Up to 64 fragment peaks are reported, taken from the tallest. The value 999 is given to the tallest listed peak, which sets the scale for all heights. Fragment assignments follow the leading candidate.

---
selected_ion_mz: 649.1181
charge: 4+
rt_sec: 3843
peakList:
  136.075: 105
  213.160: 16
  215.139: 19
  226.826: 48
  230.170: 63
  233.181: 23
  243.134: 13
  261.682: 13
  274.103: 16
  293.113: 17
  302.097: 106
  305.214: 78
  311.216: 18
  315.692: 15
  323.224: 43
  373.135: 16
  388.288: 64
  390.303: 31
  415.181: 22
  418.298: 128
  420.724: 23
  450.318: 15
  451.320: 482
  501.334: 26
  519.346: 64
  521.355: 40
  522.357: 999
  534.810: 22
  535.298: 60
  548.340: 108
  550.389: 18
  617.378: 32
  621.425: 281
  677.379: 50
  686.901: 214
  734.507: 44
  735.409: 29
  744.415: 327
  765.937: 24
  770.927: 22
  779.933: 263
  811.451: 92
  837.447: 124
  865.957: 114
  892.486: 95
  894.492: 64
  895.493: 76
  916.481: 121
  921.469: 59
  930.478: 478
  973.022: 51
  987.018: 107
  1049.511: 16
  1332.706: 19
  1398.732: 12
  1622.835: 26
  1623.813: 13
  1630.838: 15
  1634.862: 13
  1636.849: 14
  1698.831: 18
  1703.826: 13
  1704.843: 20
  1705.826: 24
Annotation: y1 (451.320); y2 (522.357); y2^2 (261.682); y3 (621.425); y3^2 (311.216); y4 (734.507); b1 (418.298); b2 (519.346); b4 (811.451); b6^2 (686.901); b7^2 (744.415); b8^2 (779.933); b9^2 (837.447); b10^2 (865.957); b11^2 (930.478); b12^2 (987.018); b2-H2O (501.334); b7-H2O^2 (735.409); b8-H2O^2 (770.927); b11-H2O^2 (921.469); a1 (390.303); LV internal (213.160); EL-CO internal (215.139); EL internal (243.134); EY internal (293.113); DAN(deam) internal (302.097); AN(deam)GE internal (373.135); N(deam)GEL internal (415.181); EK(tmtpro)D internal (677.379); imm(Y) (136.075); intact tag (305.214)
Leading candidate: (tmtpro)-ITEYEK(tmtpro)DAN(deam)GELVAK(tmtpro)
Confidence: 0.98
Runners-up: none
Modifications: a TMTpro tag on the N-terminus, a TMTpro tag on K6, deamidation on N9 and a TMTpro tag on K15 | Molecular formula: C97[13C]21H192N20[15N]6O37 | Precursor error: -1.4 ppm | Bonds covered: 12 of 14 | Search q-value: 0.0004 | Neutral mass: 2592.443 Da | Order taken from the database: E3-Y4, E5-K6

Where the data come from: Peptides were generated by digestion with trypsin. Recorded on Orbitrap Fusion Lumos.